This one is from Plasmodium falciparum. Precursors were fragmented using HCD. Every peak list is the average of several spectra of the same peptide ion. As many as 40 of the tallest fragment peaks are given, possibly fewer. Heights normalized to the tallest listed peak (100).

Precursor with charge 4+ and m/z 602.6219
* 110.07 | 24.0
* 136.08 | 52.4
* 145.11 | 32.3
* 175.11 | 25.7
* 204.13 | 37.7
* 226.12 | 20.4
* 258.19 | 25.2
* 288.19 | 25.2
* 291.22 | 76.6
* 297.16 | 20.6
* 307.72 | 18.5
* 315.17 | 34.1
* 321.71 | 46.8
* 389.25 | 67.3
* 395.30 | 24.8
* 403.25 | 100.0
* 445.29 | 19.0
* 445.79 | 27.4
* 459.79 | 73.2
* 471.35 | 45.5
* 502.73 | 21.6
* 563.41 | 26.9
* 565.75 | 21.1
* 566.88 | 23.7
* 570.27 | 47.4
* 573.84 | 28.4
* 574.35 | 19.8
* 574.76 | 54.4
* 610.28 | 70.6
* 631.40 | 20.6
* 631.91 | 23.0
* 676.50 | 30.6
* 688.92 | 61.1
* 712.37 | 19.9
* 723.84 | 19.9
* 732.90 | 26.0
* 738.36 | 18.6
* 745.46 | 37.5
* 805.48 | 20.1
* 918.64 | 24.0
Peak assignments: imm Y = 136.08, intact tag = 145.11, int. PQ = 226.12, y1 = 291.22, b3(2+) = 321.71, y4(2+) = 395.30, b4(2+) = 403.25, b5(2+) = 459.79, y2 = 563.41, y7(2+) = 566.88, b7(2+) = 573.84, b7(2+) iso1 = 574.35, y8(2+) = 631.40, y8(2+) iso1 = 631.91, y3 = 676.50, y9(2+) = 688.92, y10(2+) = 745.46, b4 = 805.48
Call: (itraq4)-K(itraq4)PQYLIDETIEILK(itraq4)K(itraq4) [confident]
PTMs: an iTRAQ 4-plex tag on the N-terminus, an iTRAQ 4-plex tag on K1, an iTRAQ 4-plex tag on K14 and an iTRAQ 4-plex tag on K15
Share of listed intensity explained: 51%
Cleavages seen: 10 of 14
Residues the ladder does not order: K1-Q3, T9-E11